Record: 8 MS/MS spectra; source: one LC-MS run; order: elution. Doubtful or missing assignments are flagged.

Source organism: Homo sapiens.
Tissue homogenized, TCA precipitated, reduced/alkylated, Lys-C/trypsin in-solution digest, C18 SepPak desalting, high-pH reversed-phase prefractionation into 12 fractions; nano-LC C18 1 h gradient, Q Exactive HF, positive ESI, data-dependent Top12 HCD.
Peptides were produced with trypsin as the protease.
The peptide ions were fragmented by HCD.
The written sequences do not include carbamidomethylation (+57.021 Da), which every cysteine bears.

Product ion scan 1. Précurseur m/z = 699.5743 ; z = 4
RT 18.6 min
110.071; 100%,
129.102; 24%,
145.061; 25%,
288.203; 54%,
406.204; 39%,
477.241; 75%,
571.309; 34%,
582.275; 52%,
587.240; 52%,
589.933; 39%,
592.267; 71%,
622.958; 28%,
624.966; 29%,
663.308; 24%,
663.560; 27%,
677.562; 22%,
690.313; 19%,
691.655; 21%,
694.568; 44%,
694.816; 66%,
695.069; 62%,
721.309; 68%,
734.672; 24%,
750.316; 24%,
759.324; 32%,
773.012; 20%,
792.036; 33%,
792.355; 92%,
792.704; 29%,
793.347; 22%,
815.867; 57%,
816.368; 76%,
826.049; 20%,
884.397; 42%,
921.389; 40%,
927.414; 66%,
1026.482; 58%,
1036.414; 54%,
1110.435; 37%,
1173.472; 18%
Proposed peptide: SGSSTHQLEVHIESKHDEAEDASSGR as its M+2 isotope
Assignment confidence: 0.99
Modifications: none
Elemental formula: C112H177N37O47
Calculated monoisotopic mass: 2792.2598 Da
Protein: Bone morphogenetic protein 10 (BMP10, O95393)
Fragment matches:
- 110.07: imm(H)
- 816.37: y15++ M+1
- 477.24: y5
- 592.27: y6
- 721.31: y7
- 927.41: b9
- 694.82: p-H2O++++ M+1
- 695.07: p-H2O++++ M+2
- 1026.48: b10
- 815.87: y15++
- 1036.41: y10
- 587.24: y11++
- 582.28: b11++
- 694.57: p-H2O++++
- 884.40: y16++
- 921.39: y9
- 406.20: y4
- 589.93: y16+++
- 792.04: y21+++
- 759.32: y14++
- 624.97: b17+++
- 622.96: y17+++
- 145.06: b2
- 734.67: b20+++
- 750.32: y14-H2O++
- 691.66: b19+++
- 773.01: b21+++
- 1173.47: y11

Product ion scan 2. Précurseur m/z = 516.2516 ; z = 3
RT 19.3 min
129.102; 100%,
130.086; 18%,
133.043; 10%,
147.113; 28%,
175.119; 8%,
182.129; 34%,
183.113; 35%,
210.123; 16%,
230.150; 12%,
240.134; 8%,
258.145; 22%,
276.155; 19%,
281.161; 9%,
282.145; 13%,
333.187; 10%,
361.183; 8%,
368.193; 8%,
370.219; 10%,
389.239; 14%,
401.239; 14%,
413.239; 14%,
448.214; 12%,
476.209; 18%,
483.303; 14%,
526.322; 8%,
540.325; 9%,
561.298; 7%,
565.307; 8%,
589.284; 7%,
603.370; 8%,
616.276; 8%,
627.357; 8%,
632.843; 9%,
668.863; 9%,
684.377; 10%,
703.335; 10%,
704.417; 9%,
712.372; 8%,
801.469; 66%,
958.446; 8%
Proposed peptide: NRVIGSGCNLDS(fo)AR
Assignment confidence: 0.80
Alternative assignments: other [0.20]
Fragment matches:
- 476.21: y4
- 483.30: b4
- 684.38: b7
- 370.22: b3
- 133.04: imm(C(cam))
- 703.34: y6
- 540.33: b5
- 627.36: b6
- 361.18: y3
- 958.45: b9
- 175.12: y1

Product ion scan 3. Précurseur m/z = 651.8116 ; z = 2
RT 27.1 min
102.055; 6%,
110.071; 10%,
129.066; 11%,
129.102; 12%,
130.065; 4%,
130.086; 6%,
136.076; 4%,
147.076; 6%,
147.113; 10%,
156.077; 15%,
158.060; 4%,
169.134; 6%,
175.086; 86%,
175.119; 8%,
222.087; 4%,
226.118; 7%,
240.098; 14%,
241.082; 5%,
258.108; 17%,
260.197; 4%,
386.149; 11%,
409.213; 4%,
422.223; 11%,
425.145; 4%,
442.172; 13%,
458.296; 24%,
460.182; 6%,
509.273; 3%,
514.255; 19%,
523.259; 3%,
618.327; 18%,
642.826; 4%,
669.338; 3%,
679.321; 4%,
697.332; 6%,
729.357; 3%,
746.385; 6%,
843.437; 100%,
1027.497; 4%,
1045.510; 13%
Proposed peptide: EQW(ox)PQCPTIK
Assignment confidence: 0.75
Alternative assignments: other [0.25]
Fragment matches:
- 843.44: y7
- 458.30: y4
- 514.26: y8-H2O++
- 618.33: y5
- 258.11: b2
- 240.10: b2-H2O
- 1045.51: y8
- 442.17: b3-H2O
- 129.10: y1-H2O
- 386.15: int(PQC)
- 422.22: y7++
- 147.11: y1
- 226.12: int(PQ)
- 130.09: y1-NH3
- 697.33: int(PQCPTI)
- 460.18: b3
- 746.39: y6
- 102.06: a1
- 241.08: b2-NH3
- 260.20: y2
- 1027.50: y8-H2O
- 729.36: y6-NH3
- 523.26: y8++

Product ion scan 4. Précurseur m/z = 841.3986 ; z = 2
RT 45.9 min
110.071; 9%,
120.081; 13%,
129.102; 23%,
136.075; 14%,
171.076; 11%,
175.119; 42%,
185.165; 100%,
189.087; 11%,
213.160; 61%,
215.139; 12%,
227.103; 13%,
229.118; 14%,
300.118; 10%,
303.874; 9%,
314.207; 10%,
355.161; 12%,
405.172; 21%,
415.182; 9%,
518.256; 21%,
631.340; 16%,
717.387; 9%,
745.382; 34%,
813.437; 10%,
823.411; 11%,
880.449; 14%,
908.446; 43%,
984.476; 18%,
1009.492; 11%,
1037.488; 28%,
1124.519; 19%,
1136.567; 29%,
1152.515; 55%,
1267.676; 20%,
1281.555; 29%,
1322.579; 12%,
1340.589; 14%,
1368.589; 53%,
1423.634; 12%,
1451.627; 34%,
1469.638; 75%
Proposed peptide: VLTSEDEYNLLS(fo)DR
Assignment confidence: 0.90
Modifications: formylation on S12
Elemental formula: C71H112N18O29
Calculated monoisotopic mass: 1680.7843 Da
Protein: Protein Niban 1 (NIBAN1, Q9BZQ8)
Fragment matches:
- 185.17: a2
- 1469.64: y12
- 213.16: b2
- 1152.52: y9
- 1368.59: y11
- 908.45: y7
- 175.12: y1
- 745.38: y6
- 1451.63: y12-H2O
- 1281.56: y10
- 1037.49: y8
- 405.17: y3
- 518.26: y4
- 631.34: y5
- 136.08: imm(Y)
- 229.12: int(LS(fo))
- 215.14: int(LT)
- 189.09: int(TS)
- 171.08: int(TS-H2O)
- 314.21: b3

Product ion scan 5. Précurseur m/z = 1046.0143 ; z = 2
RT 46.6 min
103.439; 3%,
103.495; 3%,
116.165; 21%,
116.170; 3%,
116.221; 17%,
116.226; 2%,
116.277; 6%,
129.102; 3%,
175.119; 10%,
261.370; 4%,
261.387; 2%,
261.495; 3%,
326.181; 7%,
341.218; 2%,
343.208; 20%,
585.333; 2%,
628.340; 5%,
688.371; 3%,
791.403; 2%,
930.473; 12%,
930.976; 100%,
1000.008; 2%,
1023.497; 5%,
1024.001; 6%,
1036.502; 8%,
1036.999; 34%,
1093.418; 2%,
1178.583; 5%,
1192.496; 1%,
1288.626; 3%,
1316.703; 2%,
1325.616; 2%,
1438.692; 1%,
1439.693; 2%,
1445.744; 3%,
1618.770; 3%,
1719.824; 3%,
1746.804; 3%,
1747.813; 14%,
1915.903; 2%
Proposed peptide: NDAGMRECSAVLTVLEPAR as its M+2 isotope
Assignment confidence: 0.55
Alternative assignments: other [0.45]
Fragment matches:
- 930.98: y17++ M+1
- 1037.00: p-NH3++ M+1
- 343.21: y3
- 1747.81: b16 M+1
- 930.47: y17++
- 175.12: y1
- 1036.50: p-NH3++
- 326.18: y3-NH3
- 1746.80: b16
- 585.33: y5

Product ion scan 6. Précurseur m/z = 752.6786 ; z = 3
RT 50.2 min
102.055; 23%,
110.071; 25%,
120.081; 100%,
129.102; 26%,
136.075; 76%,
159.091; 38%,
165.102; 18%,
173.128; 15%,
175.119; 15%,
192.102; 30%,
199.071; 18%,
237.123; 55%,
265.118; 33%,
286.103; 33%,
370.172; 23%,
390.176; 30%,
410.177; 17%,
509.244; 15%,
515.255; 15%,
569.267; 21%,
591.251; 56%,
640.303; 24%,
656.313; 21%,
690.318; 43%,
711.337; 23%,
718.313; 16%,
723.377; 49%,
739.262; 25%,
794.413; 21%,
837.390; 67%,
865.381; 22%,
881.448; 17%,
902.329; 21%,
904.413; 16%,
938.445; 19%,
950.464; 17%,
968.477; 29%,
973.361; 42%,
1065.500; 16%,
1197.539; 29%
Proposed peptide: YTPSGQAGAAASES(fo)LFVSNHAY
Assignment confidence: 0.35
Alternative assignments: other [0.65]
Fragment matches:
- 120.08: imm(F)
- 136.08: imm(Y)
- 837.39: y7
- 591.25: y5
- 237.12: a2
- 690.32: y6
- 265.12: b2
- 390.18: y3
- 110.07: imm(H)
- 102.06: imm(E)
- 370.17: int(PSGQ)
- 410.18: int(SNHA)
- 950.46: y8
- 1065.50: y9
- 904.41: b10

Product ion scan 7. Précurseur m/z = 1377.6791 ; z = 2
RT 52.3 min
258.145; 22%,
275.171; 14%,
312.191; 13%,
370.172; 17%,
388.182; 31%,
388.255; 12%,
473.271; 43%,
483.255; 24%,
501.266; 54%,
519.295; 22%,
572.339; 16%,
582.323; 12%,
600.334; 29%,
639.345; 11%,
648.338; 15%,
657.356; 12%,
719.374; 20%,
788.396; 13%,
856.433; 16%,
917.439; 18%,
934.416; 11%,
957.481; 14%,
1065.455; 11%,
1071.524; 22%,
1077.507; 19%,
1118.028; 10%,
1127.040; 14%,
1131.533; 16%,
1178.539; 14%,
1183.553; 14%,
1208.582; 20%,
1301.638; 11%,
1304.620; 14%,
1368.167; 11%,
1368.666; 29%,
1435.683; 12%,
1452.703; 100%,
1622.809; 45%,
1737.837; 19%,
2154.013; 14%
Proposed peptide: SGVSGIVGMEVDGLPFHNTHAEMIQK as its M+1 isotope
Assignment confidence: 0.99
Modifications: none
Elemental formula: C119H189N33O38S2
Calculated monoisotopic mass: 2752.3313 Da
Protein: D-glutamate cyclase, mitochondrial (DGLUCY, Q7Z3D6)
Fragment matches:
- 1452.70: y12
- 501.27: b6
- 1622.81: y14
- 473.27: a6
- 388.18: b5
- 600.33: b7
- 1368.67: p-NH3++
- 483.26: b6-H2O
- 1071.52: y9
- 519.30: y4
- 258.15: y2-NH3
- 1208.58: y10
- 719.37: y6
- 1077.51: y19++
- 1737.84: y15
- 917.44: b10
- 370.17: b5-H2O
- 572.34: a7
- 856.43: y7
- 1131.53: b12
- 648.34: y5
- 1127.04: y20++
- 957.48: y8
- 2154.01: y19
- 1183.55: b23++
- 275.17: y2
- 788.40: b9
- 388.26: y3
- 582.32: b7-H2O
- 657.36: b8
- 1435.68: y12-NH3
- 1368.17: p-H2O++
- 639.35: b8-H2O
- 1301.64: b14
- 1118.03: b22++

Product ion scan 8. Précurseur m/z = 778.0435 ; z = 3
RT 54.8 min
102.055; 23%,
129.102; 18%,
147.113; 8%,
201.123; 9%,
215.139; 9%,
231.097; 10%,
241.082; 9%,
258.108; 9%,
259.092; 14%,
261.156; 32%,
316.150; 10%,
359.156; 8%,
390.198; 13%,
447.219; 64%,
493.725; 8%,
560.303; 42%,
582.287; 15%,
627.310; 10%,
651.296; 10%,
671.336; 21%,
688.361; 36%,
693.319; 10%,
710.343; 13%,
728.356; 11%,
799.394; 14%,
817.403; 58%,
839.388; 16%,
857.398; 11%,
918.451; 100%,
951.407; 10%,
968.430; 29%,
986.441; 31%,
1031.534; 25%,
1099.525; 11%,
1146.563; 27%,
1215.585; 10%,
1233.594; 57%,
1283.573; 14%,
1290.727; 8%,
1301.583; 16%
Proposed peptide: EN(deam)KNLQEEISDLTEQLGEGGK
Assignment confidence: 0.50
Alternative assignments: ENKN(deam)LQEEISDLTEQLGEGGK [0.40]; ENKNLQ(deam)EEISDLTEQLGEGGK [0.05]
The doubt is over which residue is modified.
Protein: Myosin-6 (MYH6, P13533)
Fragment matches under the best match:
- 918.45: y9
- 447.22: y5
- 817.40: y8
- 1233.59: y12
- 560.30: y6
- 688.36: y7
- 261.16: y3
- 986.44: b8
- 968.43: b8-H2O
- 1146.56: y11
- 1031.53: y10
- 102.06: a1
- 671.34: y7-NH3
- 129.10: y1-H2O
- 1301.58: b11
- 839.39: b7-H2O
- 582.29: b5-H2O
- 259.09: int(EE)
- 1283.57: b11-H2O
- 799.39: y8-H2O
- 710.34: b6-H2O
- 390.20: y4
- 728.36: b6
- 857.40: b7
- 1099.53: b9
- 316.15: int(ISD)
- 1215.59: y12-H2O
- 231.10: int(TE)
- 651.30: b11++
- 201.12: int(IS)
- 241.08: int(EE-H2O)
- 215.14: int(LT)
- 258.11: int(QE)
- 493.73: b8++
- 359.16: int(TEQ)
- 147.11: y1